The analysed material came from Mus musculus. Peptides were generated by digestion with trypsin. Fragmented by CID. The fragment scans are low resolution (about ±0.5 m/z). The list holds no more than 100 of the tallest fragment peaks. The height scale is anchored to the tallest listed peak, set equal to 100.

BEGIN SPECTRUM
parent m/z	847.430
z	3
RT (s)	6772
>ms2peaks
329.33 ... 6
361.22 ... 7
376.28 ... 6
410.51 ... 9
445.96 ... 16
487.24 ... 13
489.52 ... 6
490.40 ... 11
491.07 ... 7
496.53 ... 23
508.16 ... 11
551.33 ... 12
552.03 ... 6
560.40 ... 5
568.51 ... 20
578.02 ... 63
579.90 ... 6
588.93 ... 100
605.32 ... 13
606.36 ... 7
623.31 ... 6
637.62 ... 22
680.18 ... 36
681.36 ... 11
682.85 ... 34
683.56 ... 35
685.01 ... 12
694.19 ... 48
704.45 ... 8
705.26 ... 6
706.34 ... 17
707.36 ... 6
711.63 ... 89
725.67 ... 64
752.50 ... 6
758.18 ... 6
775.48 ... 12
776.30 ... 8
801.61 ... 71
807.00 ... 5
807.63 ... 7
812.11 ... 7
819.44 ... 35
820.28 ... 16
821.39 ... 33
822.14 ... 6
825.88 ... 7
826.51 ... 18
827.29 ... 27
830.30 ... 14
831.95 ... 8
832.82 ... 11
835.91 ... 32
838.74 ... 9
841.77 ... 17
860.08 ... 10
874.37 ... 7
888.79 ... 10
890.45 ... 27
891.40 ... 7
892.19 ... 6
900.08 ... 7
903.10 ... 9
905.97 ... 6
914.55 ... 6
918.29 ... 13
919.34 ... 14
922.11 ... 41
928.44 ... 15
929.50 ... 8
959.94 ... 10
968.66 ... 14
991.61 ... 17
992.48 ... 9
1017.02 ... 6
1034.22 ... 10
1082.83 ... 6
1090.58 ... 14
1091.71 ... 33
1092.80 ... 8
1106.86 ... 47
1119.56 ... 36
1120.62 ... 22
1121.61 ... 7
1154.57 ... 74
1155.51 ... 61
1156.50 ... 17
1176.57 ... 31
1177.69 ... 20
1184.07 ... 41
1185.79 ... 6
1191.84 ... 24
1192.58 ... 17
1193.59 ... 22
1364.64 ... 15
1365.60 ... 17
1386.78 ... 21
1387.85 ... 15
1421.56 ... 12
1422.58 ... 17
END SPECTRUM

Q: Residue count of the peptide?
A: 20 residues in total.

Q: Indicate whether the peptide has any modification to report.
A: Yes, this peptide carries a TMT 6/10/11-plex tag on the N-terminus.

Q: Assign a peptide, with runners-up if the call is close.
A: (+229.16)-QNAYIATQGPLPETFGDFWR
Chance of being right: 0.99

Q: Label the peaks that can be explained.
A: 588.93 b(9)^2+, 711.63 y(12)^2+, 1154.57 y(9), 578.02 y(9)^2+, 1155.51 y(9) isotope, 694.19 b(11)^2+, 1184.07 b(19)^2+, 922.11 b(15)-18^2+, 680.18 y(5), 1119.56 b(8), 819.44 b(5), 682.85 y(11)^2+, 1176.57 b(9), 890.45 b(6), 827.29 y(6), 1120.62 b(8) isotope, 637.62 b(10)^2+, 1386.78 b(11), 1177.69 b(9) isotope, 706.34 b(4), 991.61 b(7), 820.28 b(5) isotope, 928.44 y(7), 1364.64 y(11), 1387.85 b(11) isotope, 1090.58 b(18)^2+, 918.29 y(16)^2+, 775.48 y(13)^2+, 685.01 b(11)-18^2+, 1421.56 y(12), 508.16 y(3), 681.36 y(5) isotope, 959.94 b(16)^2+, 992.48 b(7) isotope, 929.50 y(7) isotope, 891.40 b(6) isotope, 361.22 y(2), 825.88 y(14)^2+, 623.31 y(4), 707.36 b(4) isotope, 1017.02 b(17)^2+, 807.00 b(13)^2+

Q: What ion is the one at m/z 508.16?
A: That peak, m/z 508.16, is y(3): the last 3 residues (FWR), charge 1+.

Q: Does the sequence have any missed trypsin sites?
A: No, none.

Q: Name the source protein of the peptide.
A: Receptor-type tyrosine-protein phosphatase S (Ptprs, B0V2N1), residues 1417 to 1436.

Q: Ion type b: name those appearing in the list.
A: b4, b5, b6, b7, b8, b9, b10, b11, b13, b16, b17, b18 and b19.